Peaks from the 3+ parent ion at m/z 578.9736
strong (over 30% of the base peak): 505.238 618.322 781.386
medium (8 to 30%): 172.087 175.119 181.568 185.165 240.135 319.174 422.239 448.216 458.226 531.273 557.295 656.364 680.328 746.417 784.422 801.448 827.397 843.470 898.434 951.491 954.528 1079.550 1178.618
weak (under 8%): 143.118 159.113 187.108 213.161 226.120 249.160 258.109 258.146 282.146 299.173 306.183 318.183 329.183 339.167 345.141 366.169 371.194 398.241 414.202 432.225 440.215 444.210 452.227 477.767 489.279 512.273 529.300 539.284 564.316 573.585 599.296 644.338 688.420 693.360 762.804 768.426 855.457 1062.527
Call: VSGAELVQK(+42.01)YIGEGSR
Est. probability: 0.99
Also possible: none
Modified residues: acetylation on K9
Molecular formula: C75H123N21O26
Theoretical neutral mass: 1733.8948 Da
Source protein: 26S proteasome regulatory subunit 8 homolog (RPT6, Q01939)
Position in protein: 213-228
Measured neutral mass: 1733.899 Da
Ion assignments:
143.12 imm. K(ac)
159.11 a2
175.12 y1
185.17 internal-LV-CO
187.11 b2
213.16 internal-LV
226.12 b3-H2O
258.11 internal-GAE
299.17 internal-QK(+42.01)
319.17 y3
345.14 internal-SGAE
371.19 internal-GAEL
398.24 internal-VQK(+42.01)
444.21 b5
448.22 y4
477.77 b9++
505.24 y5
529.30 a6
531.27 y9-H2O++
539.28 b6-H2O
557.30 b6
618.32 y6
656.36 b7
781.39 y7
784.42 b8
951.49 y8
954.53 b9
1062.53 y9-NH3
1079.55 y9
1178.62 y10

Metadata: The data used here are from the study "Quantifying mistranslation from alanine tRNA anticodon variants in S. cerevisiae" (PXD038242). Sample organism: Saccharomyces cerevisiae. Recorded for this sample: material: cells; medium: medium lacking leucine and uracil. Enzyme used for proteolysis: trypsin. Mass spectrometer: Orbitrap Eclipse. Fragmentation method: HCD.